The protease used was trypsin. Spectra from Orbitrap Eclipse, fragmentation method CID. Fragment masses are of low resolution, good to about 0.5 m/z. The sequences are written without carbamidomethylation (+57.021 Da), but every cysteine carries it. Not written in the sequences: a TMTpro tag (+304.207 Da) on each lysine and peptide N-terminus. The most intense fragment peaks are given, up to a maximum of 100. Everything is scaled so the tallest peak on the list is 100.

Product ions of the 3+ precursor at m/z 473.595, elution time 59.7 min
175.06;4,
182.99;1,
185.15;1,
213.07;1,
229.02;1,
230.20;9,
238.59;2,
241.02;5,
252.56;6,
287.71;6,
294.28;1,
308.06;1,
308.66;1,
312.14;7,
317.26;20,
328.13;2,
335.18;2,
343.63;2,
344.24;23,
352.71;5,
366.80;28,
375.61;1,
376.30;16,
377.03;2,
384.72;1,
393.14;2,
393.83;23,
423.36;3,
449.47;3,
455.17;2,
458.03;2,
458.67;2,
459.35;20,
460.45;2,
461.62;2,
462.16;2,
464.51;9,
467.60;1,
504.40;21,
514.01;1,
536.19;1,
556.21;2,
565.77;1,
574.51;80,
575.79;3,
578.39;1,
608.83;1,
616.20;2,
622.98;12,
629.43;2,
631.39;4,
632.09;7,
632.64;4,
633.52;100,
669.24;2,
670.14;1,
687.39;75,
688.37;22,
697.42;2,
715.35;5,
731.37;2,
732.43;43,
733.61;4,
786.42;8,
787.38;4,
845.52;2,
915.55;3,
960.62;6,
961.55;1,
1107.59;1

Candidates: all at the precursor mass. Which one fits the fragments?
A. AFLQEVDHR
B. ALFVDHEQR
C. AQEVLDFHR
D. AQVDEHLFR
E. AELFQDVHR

Answer: C
Totals of matched b and y ions: 6 for A, 3 for B, 20 for C, 6 for D and 7 for E.

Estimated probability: 0.99
Peak annotations: 175.06 -> y1, 230.20 -> y3^2+ or y5^3+, 287.71 -> y4^2+, 312.14 -> y2, 317.26 -> b3^2+, 344.24 -> y5^2+, 366.80 -> b4^2+, 376.30 -> b1, 393.83 -> y6^2+, 423.36 -> b5^2+, 449.47 -> y7-18^2+, 459.35 -> y3, 460.45 -> y3 13C, 504.40 -> b2, 574.51 -> y4, 622.98 -> b8^2+, 633.52 -> b3, 687.39 -> y5, 688.37 -> y5 13C, 732.43 -> b4, 733.61 -> b4 13C, 786.42 -> y6, 787.38 -> y6 13C, 845.52 -> b5, 915.55 -> y7, 960.62 -> b6, 961.55 -> b6 13C